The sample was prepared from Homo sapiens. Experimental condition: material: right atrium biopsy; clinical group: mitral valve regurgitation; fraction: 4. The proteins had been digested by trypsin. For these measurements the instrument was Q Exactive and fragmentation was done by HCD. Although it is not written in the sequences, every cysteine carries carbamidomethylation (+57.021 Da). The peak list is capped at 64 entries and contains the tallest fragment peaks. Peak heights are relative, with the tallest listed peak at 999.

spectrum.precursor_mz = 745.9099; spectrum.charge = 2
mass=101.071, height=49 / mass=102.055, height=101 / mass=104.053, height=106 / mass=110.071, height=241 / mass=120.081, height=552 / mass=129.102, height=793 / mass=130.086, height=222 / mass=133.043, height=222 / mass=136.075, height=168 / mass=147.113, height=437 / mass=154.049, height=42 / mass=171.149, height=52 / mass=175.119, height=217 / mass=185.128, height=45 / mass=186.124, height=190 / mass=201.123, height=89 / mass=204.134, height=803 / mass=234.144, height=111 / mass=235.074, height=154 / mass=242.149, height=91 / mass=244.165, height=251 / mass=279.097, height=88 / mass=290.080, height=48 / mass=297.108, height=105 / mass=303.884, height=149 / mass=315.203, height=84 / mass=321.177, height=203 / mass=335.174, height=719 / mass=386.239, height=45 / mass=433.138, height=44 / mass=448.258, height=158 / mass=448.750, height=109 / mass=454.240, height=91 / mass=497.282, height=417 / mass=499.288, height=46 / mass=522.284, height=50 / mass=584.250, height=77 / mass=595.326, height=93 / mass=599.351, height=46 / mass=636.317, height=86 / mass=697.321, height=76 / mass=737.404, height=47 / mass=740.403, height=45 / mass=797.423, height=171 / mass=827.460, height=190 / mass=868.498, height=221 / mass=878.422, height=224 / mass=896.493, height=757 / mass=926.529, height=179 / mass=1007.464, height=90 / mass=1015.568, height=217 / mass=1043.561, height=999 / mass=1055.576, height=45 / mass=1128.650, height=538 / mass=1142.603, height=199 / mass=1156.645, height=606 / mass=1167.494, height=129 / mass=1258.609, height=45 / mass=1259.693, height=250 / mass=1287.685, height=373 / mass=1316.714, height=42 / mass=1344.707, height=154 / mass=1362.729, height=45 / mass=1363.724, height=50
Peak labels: b10 at 1043.561 | y2 at 204.134 | y1-H2O at 129.102 | b9 at 896.493 | y3 at 335.174 | b11 at 1156.645 | immonium F at 120.081 | a11 at 1128.650 | y1 at 147.113 | b12 at 1287.685 | a12 at 1259.693 | y1-NH3 at 130.086 | a9 at 868.498 | a10 at 1015.568 | y2-H2O at 186.124 | b8 at 797.423 | y4 at 448.258 | b13 at 1344.707 | b9++ at 448.750 | immonium M at 104.053 | immonium E at 102.055 | y5 at 595.326 | b10++ at 522.284 | b2 at 185.128 | b7 at 740.403 | a13 at 1316.714
First choice: AIVRGNEGVFIMGK
Probability correct: 0.99
Molecular formula: C66H111N19O18S
Matched intensity: 66%
Bond coverage: 8 of 13
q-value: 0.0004
From protein: Beta-sarcoglycan (SGCB, Q16585)
Species: Homo sapiens
Measured neutral mass: 1489.805 Da